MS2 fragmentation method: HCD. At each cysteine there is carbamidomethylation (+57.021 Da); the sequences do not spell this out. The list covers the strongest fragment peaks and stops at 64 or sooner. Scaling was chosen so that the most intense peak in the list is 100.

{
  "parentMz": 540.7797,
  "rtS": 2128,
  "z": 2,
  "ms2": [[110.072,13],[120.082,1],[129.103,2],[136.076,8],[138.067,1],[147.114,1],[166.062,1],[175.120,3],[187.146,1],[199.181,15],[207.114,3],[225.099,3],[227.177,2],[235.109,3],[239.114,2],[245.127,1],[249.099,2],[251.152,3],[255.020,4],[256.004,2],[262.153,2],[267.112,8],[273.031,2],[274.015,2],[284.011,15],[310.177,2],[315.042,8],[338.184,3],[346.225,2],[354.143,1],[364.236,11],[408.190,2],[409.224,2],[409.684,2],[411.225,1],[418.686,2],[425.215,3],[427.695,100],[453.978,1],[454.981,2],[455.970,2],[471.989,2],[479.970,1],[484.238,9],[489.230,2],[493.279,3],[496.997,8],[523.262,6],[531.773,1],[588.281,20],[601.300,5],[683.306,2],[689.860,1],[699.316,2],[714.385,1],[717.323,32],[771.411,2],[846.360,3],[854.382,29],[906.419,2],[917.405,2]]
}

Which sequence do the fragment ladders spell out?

Charge 2+ and m/z 540.7797 put the neutral mass of the precursor at 1079.545 Da.

y ions read from the C-terminal end; the starting point is water plus a proton (19.018):
y1 175.120: +156.102 = R
y2 262.153: +87.033 = S
y3 425.215: +163.062 = Y
y4 588.281: +163.066 = Y
y5 717.323: +129.042 = E
y6 854.382: +137.059 = H
Final y -> MH+: 226.17 = tentatively L/I + L/I

Start at 1.007 (a proton) and follow the b series from the N-terminus:
b2 227.177: +226.170 = tentatively L/I + L/I
b3 364.236: +137.059 = H
b4 493.279: +129.043 = E

That gives [gap 226.170]HEYYSR; these steps do not settle the rest.

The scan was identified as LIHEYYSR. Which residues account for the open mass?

226.170 Da is LI, whose residues add up to 226.168.
Its calculated mass is 1079.540 Da, and the precursor gives 1079.545.

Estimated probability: 99%
Assigned peaks: {"175.120": "y1", "262.153": "y2", "425.215": "y3", "588.281": "y4", "717.323": "y5", "854.382": "y6", "427.695": "y6^2", "484.238": "y7^2", "227.177": "b2", "364.236": "b3", "493.279": "b4", "245.127": "y2-NH3", "408.190": "y3-NH3", "699.316": "y5-H2O", "418.686": "y6-H2O^2", "346.225": "b3-H2O", "199.181": "a2", "531.773": "parent-H2O^2", "239.114": "internal HE-CO", "249.099": "internal HE-H2O", "251.152": "internal IH", "267.112": "internal HE", "110.072": "immonium H", "136.076": "immonium Y"}